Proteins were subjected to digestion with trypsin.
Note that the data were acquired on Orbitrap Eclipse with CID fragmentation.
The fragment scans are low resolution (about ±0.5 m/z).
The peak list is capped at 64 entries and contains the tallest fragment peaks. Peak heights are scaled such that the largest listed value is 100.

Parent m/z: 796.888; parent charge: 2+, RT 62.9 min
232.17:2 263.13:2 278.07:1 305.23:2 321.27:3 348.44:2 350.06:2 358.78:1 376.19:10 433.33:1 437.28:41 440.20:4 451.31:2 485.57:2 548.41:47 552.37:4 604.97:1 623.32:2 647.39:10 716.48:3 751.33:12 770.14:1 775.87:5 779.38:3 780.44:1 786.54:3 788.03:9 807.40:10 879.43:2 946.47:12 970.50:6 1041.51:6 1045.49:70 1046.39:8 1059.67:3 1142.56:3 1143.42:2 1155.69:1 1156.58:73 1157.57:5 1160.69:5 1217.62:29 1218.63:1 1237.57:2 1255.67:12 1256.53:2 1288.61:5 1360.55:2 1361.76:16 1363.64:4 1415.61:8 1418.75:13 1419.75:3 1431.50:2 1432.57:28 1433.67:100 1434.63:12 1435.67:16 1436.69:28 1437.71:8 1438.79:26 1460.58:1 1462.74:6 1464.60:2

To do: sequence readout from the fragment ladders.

A precursor at m/z 796.888 with charge 2+ means a neutral mass of 1591.761 Da.

Here is the y series, read from the C-terminus and starting from water plus a proton (19.018):
y(n) 437.28: +418.26 = a gap, left open
y(n) 552.37: +115.09 = D
y(n) 786.54: +234.17 = perhaps A + Y, or F + S, or H + P, or M(+15.99) + S (order unknown)
y(n) 946.47: +159.93 = C(+57.02)
y(n) 1045.49: +99.02 = V
y(n) 1160.69: +115.20 = D
y(n) 1217.62: +56.93 = G
MH+ exceeds the last y ion by 375.15, corresponding to A with the terminal +304.21

The b series goes from the N-terminus, and its starting value is a proton (1.007):
b1 376.19: +375.18 = A with the terminal +304.21
b2 433.33: +57.14 = G
b3 548.41: +115.08 = D
b4 647.39: +98.98 = V
b5 807.40: +160.01 = C(+57.02)
b6 970.50: +163.10 = Y
b7 1041.51: +71.01 = A
b8 1156.58: +115.07 = D
b9 1255.67: +99.09 = V
b10 1418.75: +163.08 = Y
Last b ion to MH+ minus water: 156.01 = R

Peptide match [TMTpro]-AGDVC[Carbamidomethyl]YADVYR; calc. mass 1591.763 Da.

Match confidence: 99%
Annotated peaks:
321.27,y2-17
376.19,b1
433.33,b2
437.28,y3
548.41,b3
552.37,y4
647.39,b4
779.38,a5
786.54,y6
788.03,precursor-18(2+)
807.40,b5
946.47,y7
970.50,b6
1041.51,b7
1045.49,y8
1046.39,y8 isotope
1142.56,y9-18
1156.58,b8
1157.57,b8 isotope
1160.69,y9
1217.62,y10
1218.63,y10 isotope
1255.67,b9
1256.53,b9 isotope
1418.75,b10
1419.75,b10 isotope